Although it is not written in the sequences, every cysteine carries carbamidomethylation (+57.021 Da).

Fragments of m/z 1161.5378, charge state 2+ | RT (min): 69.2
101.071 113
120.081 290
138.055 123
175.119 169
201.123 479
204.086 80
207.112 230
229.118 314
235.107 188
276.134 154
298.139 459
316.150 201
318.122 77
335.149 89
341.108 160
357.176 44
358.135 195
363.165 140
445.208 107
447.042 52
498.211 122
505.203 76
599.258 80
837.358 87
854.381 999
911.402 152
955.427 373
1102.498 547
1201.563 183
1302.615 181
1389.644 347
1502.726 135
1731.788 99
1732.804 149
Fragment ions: 175.119 is y1 +R, 335.149 is y2 +C, 498.211 is y3 +Y, 599.258 is y4 +T, 854.381 is y7 +PSA, 955.427 is y8 +T, 1102.498 is y9 +F, 1201.563 is y10 +V, 1302.615 is y11 +T, 1389.644 is y12 +S, 1502.726 is y13 +L, 1731.788 is y16 +GGD, 229.118 is b2 +DI, 316.150 is b3 +S, 318.122 is y2-NH3, 837.358 is y7-NH3, 298.139 is b3-H2O, 445.208 is b4-H2O, 201.123 is a2, 207.112 is SF-CO internal, 235.107 is SF internal, 276.134 is FQ internal, 357.176 is TPSA internal, 358.135 is QGGD internal, 363.165 is SFQ internal, 101.071 is imm Q, 120.081 is imm F, 1732.804 is y16 isotope
Likeliest peptide: DISFQGGDLSTVFTPSATYCR
Confidence: very strong
Not ruled out: none
Modifications: only the fixed ones; Calculated mass: 2321.0634 Da; Share of listed intensity explained: 91%; Backbone bonds with an ion: 14 of 20; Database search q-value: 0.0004; Species: Mus musculus; Precursor neutral mass: 2321.061 Da; Residues the ladder does not order: D1-I2, F4-Q5, G6-D8, P15-A17

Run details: The sample was taken from Mus musculus. The study used heparin affinity proteomics to identify heparin-binding proteins in pancreas and plasma of normal mice and mice with caerulein-induced acute pancreatitis. This dataset covers the heparin-bound fraction of plasma from normal mice and mice with acute pancreatitis. Conditions of this sample: strain: CD1; material: plasma; extract: heparin-bound fraction; health: normal pancreas. The proteins underwent trypsin digestion. Instrument for these spectra: Q Exactive.